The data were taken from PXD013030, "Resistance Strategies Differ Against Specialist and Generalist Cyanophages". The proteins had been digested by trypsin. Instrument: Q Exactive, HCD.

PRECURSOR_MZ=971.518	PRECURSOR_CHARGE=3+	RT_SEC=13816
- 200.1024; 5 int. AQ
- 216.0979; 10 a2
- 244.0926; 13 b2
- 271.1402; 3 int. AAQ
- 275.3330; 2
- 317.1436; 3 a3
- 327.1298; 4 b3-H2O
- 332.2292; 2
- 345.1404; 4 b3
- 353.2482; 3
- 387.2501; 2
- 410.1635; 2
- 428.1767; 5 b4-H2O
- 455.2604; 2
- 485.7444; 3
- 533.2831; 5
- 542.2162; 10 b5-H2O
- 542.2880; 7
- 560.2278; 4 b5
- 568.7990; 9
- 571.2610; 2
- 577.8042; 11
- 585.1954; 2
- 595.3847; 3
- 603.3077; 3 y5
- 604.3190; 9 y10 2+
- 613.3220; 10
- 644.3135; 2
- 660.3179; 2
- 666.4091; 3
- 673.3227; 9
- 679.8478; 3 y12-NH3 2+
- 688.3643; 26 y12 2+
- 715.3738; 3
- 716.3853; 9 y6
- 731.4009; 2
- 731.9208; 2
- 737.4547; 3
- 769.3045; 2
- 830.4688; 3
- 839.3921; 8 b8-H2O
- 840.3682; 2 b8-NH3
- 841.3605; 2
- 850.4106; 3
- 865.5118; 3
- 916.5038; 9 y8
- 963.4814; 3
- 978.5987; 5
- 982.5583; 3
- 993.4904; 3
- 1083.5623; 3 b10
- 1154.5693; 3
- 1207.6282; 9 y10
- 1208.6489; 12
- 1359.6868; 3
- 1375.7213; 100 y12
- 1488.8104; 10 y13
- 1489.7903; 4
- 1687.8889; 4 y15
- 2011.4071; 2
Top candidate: [+57.0215]-DATTNPSLILAAAQIPAYQSLIDEALR (confidence 30%); alternatively D[+57.0215]ATTNPSLILAAAQIPAYQSLIDEALR (confidence 5%)
Measured neutral mass: 2911.532 Da